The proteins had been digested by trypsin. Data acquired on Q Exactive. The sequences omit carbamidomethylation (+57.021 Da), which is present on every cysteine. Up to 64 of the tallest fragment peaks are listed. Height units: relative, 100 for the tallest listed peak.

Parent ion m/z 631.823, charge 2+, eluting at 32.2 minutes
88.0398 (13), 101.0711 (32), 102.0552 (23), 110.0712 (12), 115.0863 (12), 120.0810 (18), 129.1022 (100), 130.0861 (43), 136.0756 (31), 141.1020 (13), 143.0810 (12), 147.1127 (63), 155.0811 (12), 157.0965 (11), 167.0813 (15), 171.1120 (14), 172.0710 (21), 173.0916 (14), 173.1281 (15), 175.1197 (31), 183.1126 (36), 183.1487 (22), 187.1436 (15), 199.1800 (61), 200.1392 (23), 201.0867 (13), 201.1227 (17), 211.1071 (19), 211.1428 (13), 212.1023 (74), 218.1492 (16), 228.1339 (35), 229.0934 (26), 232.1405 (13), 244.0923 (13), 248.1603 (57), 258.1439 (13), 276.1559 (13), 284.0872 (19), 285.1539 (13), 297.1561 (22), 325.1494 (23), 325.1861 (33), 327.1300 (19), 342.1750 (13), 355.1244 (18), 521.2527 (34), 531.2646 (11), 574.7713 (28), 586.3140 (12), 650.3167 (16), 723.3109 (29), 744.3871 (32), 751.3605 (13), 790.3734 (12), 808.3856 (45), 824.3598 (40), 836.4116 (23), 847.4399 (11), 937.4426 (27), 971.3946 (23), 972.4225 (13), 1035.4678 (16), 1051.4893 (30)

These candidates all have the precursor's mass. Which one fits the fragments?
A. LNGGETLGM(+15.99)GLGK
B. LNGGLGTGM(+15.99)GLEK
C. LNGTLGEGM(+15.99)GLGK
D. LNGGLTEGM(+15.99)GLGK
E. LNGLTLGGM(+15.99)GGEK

Option B.

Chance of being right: 0.99
Annotation: y(1) (147.11), y(2) (276.16), y(6) (650.32), y(7) (751.36), y(8) (808.39), b(2) (228.13), b(3) (285.15), b(4) (342.18), y(1)-18 (129.10), y(1)-17 (130.09), y(2)-18 (258.14), y(6)-64 (586.31), y(8)-64 (744.39), y(8)-18 (790.37), b(2)-17 (211.11), b(4)-17 (325.15), a(2) (200.14), internal NGG (229.09), immonium E (102.06)
Looks chimeric with: IPNLTSDGTDTK/2 at m/z 631.32, with b(2) (211.14), y(2) (248.16), b(3) (325.19), y(5) (521.25), y(7) (723.31), y(8) (824.36), y(9) (937.44), y(10) (1051.49)